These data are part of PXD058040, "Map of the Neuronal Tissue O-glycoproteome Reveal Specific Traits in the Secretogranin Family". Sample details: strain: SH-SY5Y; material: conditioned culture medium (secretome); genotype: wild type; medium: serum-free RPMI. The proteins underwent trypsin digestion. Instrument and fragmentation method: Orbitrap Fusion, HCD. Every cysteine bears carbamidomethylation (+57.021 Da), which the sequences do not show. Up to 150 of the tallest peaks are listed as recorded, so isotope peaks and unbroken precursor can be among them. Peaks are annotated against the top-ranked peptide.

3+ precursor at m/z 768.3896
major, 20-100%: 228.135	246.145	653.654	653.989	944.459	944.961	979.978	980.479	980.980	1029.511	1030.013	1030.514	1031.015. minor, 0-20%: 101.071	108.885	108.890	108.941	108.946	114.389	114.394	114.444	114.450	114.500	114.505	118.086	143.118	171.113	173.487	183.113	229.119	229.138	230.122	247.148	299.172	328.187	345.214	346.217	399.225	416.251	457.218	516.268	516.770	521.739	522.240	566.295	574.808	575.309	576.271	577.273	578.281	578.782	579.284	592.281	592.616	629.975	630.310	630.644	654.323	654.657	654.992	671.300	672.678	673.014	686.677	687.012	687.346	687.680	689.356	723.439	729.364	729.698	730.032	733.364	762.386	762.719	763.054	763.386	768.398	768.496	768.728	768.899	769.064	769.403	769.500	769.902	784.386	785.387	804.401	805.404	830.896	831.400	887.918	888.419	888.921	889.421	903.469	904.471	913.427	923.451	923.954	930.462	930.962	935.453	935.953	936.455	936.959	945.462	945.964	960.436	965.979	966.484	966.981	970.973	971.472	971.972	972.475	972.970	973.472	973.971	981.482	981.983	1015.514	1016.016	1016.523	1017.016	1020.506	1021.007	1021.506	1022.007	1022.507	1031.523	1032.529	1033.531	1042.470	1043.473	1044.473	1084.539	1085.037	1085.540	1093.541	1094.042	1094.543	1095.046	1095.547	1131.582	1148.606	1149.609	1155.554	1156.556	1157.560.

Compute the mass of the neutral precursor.
Result 2302.147 Da; calc: (m/z − 1.00728) × 3.

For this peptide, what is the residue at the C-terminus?
Valine [V].

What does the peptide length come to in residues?
Residue count: 22.

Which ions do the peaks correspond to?
101.071 = immonium Q; 118.086 = y1; 143.118 = internal-AV-CO; 171.113 = internal-AV; 228.135 = y2-H2O; 229.119 = y2-NH3; 229.138 = y2-H2O M+1; 230.122 = y2-NH3 M+1; 246.145 = y2; 247.148 = y2 M+1; 299.172 = internal-NIA; 328.187 = y3-NH3; 345.214 = y3; 346.217 = y3 M+1; 399.225 = y4-NH3; 416.251 = y4; 566.295 = y11-NH3++; 574.808 = y11++; 575.309 = y11++ M+1; 671.300 = b7; 762.386 = p-H2O+++; 762.719 = p-H2O+++ M+1; 763.054 = p-H2O+++ M+2; 763.386 = p-H2O+++ M+3; 784.386 = b8; 785.387 = b8 M+1; 830.896 = b16++; 831.400 = b16++ M+1; 887.918 = b17++; 888.419 = b17++ M+1; 888.921 = b17++ M+2; 889.421 = b17++ M+3; 913.427 = b9; 935.453 = b18-H2O++; 935.953 = b18-NH3++; 936.455 = b18-NH3++ M+1; 936.959 = b18-NH3++ M+2; 944.459 = b18++; 944.961 = b18++ M+1; 945.462 = b18++ M+2; 945.964 = b18++ M+3; 970.973 = b19-H2O++; 971.472 = b19-NH3++; 971.972 = b19-NH3++ M+1; 972.475 = b19-NH3++ M+2; 972.970 = b19-NH3++ M+3; 979.978 = b19++; 980.479 = b19++ M+1; 980.980 = b19++ M+2; 981.482 = b19++ M+3; 1020.506 = b20-H2O++; 1021.007 = b20-NH3++; 1021.506 = b20-NH3++ M+1; 1022.007 = b20-NH3++ M+2; 1022.507 = b20-NH3++ M+3; 1029.511 = b20++; 1030.013 = b20++ M+1; 1030.514 = b20++ M+2; 1031.015 = b20++ M+3; 1042.470 = b10; 1043.473 = b10 M+1; 1044.473 = b10 M+2; 1084.539 = b21-H2O++; 1085.037 = b21-H2O++ M+1; 1085.540 = b21-H2O++ M+2; 1093.541 = b21++; 1094.042 = b21++ M+1; 1094.543 = b21++ M+2; 1095.046 = b21++ M+3; 1131.582 = y11-NH3; 1148.606 = y11; 1149.609 = y11 M+1; 1155.554 = b11; 1156.556 = b11 M+1; 1157.560 = b11 M+2

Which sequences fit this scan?
SPEGTQALEELPGDHVNIAVQV
Chance of being right: 0.98
Other contenders: nothing close

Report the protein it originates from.
Insulin-like growth factor-binding protein-like 1 (IGFBPL1, Q8WX77), residues 194 to 215.

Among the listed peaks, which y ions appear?
y1, y2, y3, y4 and y11.

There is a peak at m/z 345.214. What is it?
The peak at m/z 345.214 is the ion y3, which here means the last 3 residues (VQV), charge 1+.